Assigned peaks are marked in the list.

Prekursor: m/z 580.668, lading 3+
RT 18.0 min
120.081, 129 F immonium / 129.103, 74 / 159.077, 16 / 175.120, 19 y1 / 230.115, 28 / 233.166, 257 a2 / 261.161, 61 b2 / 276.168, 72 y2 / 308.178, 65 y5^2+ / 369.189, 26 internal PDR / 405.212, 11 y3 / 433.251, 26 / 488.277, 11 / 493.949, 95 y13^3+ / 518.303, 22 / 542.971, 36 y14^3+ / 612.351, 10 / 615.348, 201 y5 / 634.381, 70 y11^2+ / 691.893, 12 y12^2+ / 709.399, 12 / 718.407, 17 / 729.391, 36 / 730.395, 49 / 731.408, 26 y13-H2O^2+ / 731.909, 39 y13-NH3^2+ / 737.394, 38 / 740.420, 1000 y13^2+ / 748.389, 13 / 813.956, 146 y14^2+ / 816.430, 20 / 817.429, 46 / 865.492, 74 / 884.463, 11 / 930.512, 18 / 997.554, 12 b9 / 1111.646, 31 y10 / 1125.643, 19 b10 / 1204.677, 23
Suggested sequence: IFPDRPVTAKPLETR
Posterior probability: 99%
Close rivals: nothing close
Modified residues: none | Bonds covered: 10 of 14 | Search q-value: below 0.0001 | From protein: Large ribosomal subunit protein uL16 (rplP, Q72CH3) | Organism: Nitratidesulfovibrio vulgaris | Neutral mass: 1738.982 Da | Order not fixed by the main ion series: P6-A9, P11-L12

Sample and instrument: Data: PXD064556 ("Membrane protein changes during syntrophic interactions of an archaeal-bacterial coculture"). Organisms in this study: Nitratidesulfovibrio vulgaris str. Hildenborough and Methanococcus maripaludis S2. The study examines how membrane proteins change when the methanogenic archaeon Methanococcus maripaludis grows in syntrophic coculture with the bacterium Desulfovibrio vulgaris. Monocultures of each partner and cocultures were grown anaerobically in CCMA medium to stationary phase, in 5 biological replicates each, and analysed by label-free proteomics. Experimental condition: material: whole cells; medium: CCMA medium, anaerobic, 37 °C; time: stationary phase. The digesting enzyme was trypsin. Fragmentation by HCD; spectra measured on Orbitrap Exploris 480.